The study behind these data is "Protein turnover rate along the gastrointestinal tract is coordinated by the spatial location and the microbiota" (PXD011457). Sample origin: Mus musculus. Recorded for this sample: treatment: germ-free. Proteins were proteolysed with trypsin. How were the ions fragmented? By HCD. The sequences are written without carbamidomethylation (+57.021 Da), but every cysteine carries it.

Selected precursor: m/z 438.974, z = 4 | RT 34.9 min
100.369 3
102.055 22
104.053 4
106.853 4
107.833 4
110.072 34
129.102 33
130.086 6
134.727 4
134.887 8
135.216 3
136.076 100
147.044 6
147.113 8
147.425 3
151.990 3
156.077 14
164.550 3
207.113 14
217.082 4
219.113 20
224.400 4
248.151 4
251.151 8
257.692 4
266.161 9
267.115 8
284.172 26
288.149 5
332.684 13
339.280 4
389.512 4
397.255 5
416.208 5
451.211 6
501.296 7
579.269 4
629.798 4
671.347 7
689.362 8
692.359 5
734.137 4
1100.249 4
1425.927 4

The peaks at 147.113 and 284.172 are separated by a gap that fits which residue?
The separation is 137.059, consistent with histidine (H) at residue mass 137.059.

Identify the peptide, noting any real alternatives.
YMRQISEGVEYIHK
Estimated confidence: 0.99

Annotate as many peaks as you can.
immonium E 102.055
immonium M 104.053
immonium H 110.072
y(1)-H2O 129.102
y(1)-NH3 130.086
immonium Y 136.076
y(1) 147.113
internal SE 217.082
internal IH 251.151
y(2)-H2O 266.161
a(2) 267.115
y(2) 284.172
internal MR 288.149
y(3) 397.255
internal MRQ 416.208
b(3) 451.211
b(4) 579.269
y(5)-H2O 671.347
y(5) 689.362
b(5) 692.359

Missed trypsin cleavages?
n = 1; after R3.

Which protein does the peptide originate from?
Myosin light chain kinase, smooth muscle (Mylk, Q6PDN3), residues 1587 to 1600.

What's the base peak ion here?
For m/z 136.076, the assignment is immonium Y: the immonium ion of tyrosine.